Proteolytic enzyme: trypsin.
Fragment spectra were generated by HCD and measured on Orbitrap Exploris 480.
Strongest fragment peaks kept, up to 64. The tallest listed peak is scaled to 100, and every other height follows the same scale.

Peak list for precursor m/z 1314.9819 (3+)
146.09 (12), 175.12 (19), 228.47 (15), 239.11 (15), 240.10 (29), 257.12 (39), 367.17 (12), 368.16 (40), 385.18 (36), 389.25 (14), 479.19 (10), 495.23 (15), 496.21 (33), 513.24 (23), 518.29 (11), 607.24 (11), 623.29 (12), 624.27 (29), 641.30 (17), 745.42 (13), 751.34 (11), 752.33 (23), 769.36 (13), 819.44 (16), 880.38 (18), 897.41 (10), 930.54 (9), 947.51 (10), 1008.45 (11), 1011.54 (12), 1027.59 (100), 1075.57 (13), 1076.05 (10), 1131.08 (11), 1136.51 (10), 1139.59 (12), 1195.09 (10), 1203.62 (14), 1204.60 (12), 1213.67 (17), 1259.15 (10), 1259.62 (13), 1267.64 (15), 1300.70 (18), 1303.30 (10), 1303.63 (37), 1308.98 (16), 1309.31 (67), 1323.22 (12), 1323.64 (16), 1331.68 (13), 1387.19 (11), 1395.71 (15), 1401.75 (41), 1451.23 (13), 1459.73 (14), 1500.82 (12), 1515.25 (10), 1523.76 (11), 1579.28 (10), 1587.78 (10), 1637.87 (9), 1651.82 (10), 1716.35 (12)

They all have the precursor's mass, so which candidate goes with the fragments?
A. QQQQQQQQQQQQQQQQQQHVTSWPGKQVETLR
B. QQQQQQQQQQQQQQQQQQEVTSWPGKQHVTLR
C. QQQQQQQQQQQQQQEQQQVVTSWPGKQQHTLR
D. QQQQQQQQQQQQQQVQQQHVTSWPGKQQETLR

QQQQQQQQQQQQQQQQQQHVTSWPGKQVETLR, option A.

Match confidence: 0.99
Peak annotations:
mz,ion
175.12,y1 +R
389.25,y3 +TL
518.29,y4 +E
745.42,y6 +QV
930.54,y8 +GK
1027.59,y9 +P
1213.67,y10 +W
1300.70,y11 +S
1401.75,y12 +T
1500.82,y13 +V
1637.87,y14 +H
819.44,y14²⁺
947.51,y16²⁺ +QQ
1011.54,y17²⁺ +Q
1139.59,y19²⁺ +QQ
1203.62,y20²⁺ +Q
1267.64,y21²⁺ +Q
1331.68,y22²⁺ +Q
1395.71,y23²⁺ +Q
1459.73,y24²⁺ +Q
1523.76,y25²⁺ +Q
1587.78,y26²⁺ +Q
1651.82,y27²⁺ +Q
257.12,b2 +QQ
385.18,b3 +Q
513.24,b4 +Q
641.30,b5 +Q
769.36,b6 +Q
1131.08,y19-NH3²⁺
1387.19,y23-NH3²⁺
1451.23,y24-NH3²⁺
1515.25,y25-NH3²⁺
1579.28,y26-NH3²⁺
239.11,b2-H2O
240.10,b2-NH3
367.17,b3-H2O
368.16,b3-NH3
495.23,b4-H2O
496.21,b4-NH3
623.29,b5-H2O
624.27,b5-NH3
752.33,b6-NH3
880.38,b7-NH3
1008.45,b8-NH3
1136.51,b9-NH3
1308.98,precursor-H2O³⁺
1309.31,precursor-NH3³⁺